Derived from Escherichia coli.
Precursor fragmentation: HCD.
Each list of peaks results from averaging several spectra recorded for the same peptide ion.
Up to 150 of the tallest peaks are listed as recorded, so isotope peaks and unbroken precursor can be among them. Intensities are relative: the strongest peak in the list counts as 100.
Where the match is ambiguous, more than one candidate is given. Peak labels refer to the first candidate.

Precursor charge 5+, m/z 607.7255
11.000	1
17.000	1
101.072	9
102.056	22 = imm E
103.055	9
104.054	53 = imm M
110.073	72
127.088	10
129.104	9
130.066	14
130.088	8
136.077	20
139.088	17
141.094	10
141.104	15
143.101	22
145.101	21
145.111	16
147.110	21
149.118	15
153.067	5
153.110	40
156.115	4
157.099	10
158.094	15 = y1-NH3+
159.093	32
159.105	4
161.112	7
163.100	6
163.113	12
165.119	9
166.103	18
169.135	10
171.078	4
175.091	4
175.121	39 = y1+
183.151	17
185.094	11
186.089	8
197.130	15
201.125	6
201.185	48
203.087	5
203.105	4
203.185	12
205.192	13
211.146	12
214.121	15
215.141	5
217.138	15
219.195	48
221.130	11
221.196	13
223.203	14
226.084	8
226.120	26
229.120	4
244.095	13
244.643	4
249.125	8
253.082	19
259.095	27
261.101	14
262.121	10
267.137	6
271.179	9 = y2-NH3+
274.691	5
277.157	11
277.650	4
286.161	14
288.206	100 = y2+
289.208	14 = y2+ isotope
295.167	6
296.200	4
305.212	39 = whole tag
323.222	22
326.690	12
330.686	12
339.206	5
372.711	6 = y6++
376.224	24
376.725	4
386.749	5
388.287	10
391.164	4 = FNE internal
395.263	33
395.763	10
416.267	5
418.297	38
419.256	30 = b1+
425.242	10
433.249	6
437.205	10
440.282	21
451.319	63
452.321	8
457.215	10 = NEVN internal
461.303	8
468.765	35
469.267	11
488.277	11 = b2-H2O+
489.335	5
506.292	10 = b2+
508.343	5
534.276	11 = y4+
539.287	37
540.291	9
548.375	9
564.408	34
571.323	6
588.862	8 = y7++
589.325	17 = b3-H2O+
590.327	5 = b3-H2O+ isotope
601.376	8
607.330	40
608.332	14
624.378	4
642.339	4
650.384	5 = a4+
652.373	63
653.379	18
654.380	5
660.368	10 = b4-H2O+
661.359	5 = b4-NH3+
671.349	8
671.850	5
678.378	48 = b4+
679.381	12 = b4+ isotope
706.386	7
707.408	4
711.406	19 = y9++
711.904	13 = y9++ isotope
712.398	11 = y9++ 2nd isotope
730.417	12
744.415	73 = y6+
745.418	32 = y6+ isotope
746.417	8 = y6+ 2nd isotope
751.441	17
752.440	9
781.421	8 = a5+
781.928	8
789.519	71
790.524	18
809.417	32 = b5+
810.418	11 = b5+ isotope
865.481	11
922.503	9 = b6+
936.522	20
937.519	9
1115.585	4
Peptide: [iTRAQ8plex]-NSTAMLTTFNEVNMK[iTRAQ8plex]PIMDLR
Confidence in the match: 0.99
Theoretical neutral mass: 3033.5911 Da; From protein: Dihydrolipoyllysine-residue succinyltransferase component of 2-oxoglutarate dehydrogenase complex (sucB, P0AFG6); Species: Escherichia coli; Order not shown by the fragments: T3-A4, T7-V12, N13-M14, P16-I17, M18-D19